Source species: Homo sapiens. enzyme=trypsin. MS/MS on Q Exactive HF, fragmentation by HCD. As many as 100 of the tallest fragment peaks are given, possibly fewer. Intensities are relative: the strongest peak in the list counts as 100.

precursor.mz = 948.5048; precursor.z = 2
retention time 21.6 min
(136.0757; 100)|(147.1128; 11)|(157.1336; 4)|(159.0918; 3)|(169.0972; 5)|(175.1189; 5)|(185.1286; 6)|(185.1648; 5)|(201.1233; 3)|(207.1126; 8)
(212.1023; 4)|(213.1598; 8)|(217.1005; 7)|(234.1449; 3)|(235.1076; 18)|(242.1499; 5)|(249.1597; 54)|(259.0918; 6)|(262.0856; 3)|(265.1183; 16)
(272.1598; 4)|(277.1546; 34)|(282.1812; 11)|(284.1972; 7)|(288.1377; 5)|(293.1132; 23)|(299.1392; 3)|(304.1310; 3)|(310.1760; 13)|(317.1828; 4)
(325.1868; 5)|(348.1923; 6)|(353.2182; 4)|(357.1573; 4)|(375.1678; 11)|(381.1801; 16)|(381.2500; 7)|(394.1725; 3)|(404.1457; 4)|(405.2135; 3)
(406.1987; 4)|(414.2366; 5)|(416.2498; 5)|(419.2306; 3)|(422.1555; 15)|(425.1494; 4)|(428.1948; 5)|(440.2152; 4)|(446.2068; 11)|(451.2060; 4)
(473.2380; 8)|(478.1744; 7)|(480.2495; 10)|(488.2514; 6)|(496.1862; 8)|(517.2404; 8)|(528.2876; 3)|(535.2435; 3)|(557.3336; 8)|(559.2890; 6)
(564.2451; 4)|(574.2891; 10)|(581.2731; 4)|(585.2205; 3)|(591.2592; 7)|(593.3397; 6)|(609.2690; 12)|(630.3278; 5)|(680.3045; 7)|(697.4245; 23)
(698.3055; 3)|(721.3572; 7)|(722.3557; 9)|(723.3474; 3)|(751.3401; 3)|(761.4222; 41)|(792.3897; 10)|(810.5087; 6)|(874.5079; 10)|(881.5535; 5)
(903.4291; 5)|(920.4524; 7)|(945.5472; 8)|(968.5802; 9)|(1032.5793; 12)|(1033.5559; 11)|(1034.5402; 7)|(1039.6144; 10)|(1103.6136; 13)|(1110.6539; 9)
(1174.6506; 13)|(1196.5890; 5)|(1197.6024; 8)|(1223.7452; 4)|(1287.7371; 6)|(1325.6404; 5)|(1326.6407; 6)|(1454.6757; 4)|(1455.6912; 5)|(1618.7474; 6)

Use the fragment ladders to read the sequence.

The precursor ion (m/z 948.5048, charge 2+) has a neutral mass of 1894.995 Da.

Starting from water plus a proton (19.018), the y series reads from the C-terminus:
y1 147.1128: +128.0950 = K
y2 234.1449: +87.0321 = S
y3 381.1801: +147.0352 = M(+15.99)
y4 480.2495: +99.0694 = V
y5 593.3397: +113.0902 = L/I
y7 761.4222: +168.0825 = possibly A + P (order not shown)
y8 874.5079: +113.0857 = L/I
y9 945.5472: +71.0393 = A
y10 1032.5793: +87.0321 = S
y11 1103.6136: +71.0343 = A
y12 1174.6506: +71.0370 = A
y13 1287.7371: +113.0865 = L/I
End of the y ladder to MH+: 608.27 = a gap, not read here

From the N-terminus, the b series, with one proton (1.007) as its origin:
b2 235.1076: +234.1003 = possibly A + Y, or F + S, or H + P (order not shown)
b3 348.1923: +113.0847 = L/I
b4 451.2060: +103.0137 = C
b6 609.2690: +158.0630 = possibly A + S, or G + T (order not shown)
b7 722.3557: +113.0867 = L/I

Putting the steps together: (234.1003 Da)LC(158.0630 Da)LAASAL(168.0825 Da)LVM(ox)SK. This is not a full sequence. Read L as L or I.

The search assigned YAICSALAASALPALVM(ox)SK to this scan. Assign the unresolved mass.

YA weighs 234.100, for the gap of 234.1003.
SA weighs 158.069, for the gap of 158.0630.
PA weighs 168.090, for the gap of 168.0825.
The whole peptide comes to 1894.990 Da, against 1894.995 measured.

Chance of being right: 99%
Peak assignments: imm. Y 136.0757; y1 147.1128; a2 207.1126; b2-H2O 217.1005; y2 234.1449; b2 235.1076; int. CSA 262.0856; int. SAL 272.1598; int. ALP 282.1812; int. ALV 284.1972; int. AIC 288.1377; int. ICS 304.1310; y3-CH4SO 317.1828; b3 348.1923; int. ALPA 353.2182; int. AICS 375.1678; y3 381.1801; int. PALV 381.2500; y4-CH4SO 416.2498; b4 451.2060; y4 480.2495; int. PALVM(ox) 528.2876; a6 581.2731; b6-H2O 591.2592; y5 593.3397; b6 609.2690; y7-CH4SO 697.4245; b7 722.3557; y7 761.4222; y8-CH4SO 810.5087; y8 874.5079; y9 945.5472; y10-CH4SO 968.5802; y10 1032.5793; y11-CH4SO 1039.6144; y11 1103.6136; y12-CH4SO 1110.6539; y12 1174.6506; y13-CH4SO 1223.7452; y13 1287.7371